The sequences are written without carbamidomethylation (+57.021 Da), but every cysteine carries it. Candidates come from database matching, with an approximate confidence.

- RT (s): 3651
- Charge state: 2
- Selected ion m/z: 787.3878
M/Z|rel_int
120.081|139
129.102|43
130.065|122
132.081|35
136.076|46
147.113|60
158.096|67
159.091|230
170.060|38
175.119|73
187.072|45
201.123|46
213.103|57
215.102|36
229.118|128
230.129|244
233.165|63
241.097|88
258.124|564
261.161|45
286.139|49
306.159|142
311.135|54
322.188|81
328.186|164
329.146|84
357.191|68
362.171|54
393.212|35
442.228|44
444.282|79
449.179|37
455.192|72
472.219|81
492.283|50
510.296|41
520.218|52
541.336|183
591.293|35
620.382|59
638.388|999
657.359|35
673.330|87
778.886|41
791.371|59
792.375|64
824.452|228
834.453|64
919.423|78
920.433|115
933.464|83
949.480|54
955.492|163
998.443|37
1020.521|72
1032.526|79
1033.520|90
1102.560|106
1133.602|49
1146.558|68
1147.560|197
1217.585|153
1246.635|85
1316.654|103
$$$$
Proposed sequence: WAVDFMGEPPPTVK (99%)
Molecular formula: C74H108N16O20S
Calculated mass: 1572.7647 Da
Explained intensity: 57%
Backbone bonds with an ion: 9 of 13
Precursor neutral mass: 1572.761 Da
Ions assigned:
ion	m/z
y(6)	638.388
b(2)	258.124
a(2)	230.129
immonium W	159.091
y(8)	824.452
y(5)	541.336
y(9)	955.492
y(11)	1217.585
immonium F	120.081
y(10)	1102.560
y(12)	1316.654
b(4)	472.219
y(4)	444.282
b(3)	357.191
y(1)	147.113
y(6)-H2O	620.382
int VDF	362.171
int PPPTV	492.283
int AVD	286.139
int TV	201.123
int GE	187.072
y(1)-H2O	129.102
int VD	215.102
int PPPT	393.212

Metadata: Organism: Psylliodes chrysocephalus. Sample details: material: whole body, adult females (pool of 4). Proteins were subjected to digestion with trypsin. Instrument = Q Exactive; fragmentation = HCD.